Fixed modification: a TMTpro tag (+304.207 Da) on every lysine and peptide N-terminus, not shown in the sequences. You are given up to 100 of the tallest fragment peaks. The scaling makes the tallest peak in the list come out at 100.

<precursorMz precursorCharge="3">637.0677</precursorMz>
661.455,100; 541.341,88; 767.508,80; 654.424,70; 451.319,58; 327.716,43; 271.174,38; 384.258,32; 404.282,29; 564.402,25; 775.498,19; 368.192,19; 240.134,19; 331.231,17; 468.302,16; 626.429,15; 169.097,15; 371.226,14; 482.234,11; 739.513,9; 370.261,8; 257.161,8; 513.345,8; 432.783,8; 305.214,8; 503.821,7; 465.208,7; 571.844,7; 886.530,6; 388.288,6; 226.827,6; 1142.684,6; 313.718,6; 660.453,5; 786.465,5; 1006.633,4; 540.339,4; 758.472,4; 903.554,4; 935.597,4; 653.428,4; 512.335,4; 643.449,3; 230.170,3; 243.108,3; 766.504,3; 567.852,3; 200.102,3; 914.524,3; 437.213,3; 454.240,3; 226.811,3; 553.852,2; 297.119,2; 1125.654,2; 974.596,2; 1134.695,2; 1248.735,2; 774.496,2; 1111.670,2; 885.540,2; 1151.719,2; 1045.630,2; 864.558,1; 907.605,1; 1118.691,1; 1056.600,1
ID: VHIIPAAQNPLK
Confidence: firm
Could also be: n/a
Mods: only the fixed ones
Matched intensity: 88%
Protein match: Multifunctional fusion protein (rsfS, Q6MGS6)
Residues: 33-44
Stretches of unproven order: none
Identified fragments:
y3: 661.455
b2: 541.341
b4: 767.508
b3: 654.424
y1: 451.319
b3++: 327.716
b2++: 271.174
b4++: 384.258
b1: 404.282
y2: 564.402
y4: 775.498
PAAQ internal: 368.192
PAA internal: 240.134
y3++: 331.231
b6++: 468.302
a3: 626.429
PA internal: 169.097
PAAQN internal: 482.234
a4: 739.513
a2: 513.345
b5++: 432.783
tag ion: 305.214
b7++: 503.821
y8++: 571.844
y5-NH3: 886.530
y8: 1142.684
b7: 1006.633
y4-NH3: 758.472
y5: 903.554
b6: 935.597
y3-H2O: 643.449
QN internal: 243.108
b8++: 567.852
AQ internal: 200.102
y8-NH3: 1125.654
y6: 974.596
b8: 1134.695
b9: 1248.735
y7: 1045.630
b5: 864.558
a6: 907.605

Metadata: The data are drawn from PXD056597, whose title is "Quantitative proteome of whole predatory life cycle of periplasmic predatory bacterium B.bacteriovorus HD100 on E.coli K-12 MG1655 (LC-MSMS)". The sample analysed here came from Bdellovibrio bacteriovorus HD100. Sample conditions: strain: HD100 and K-12 MG1655; material: cell pellet; genotype: wild type; medium: Ca/HEPES buffer. Enzymatic digestion was performed using trypsin. Analysis was carried out on Orbitrap Fusion Lumos.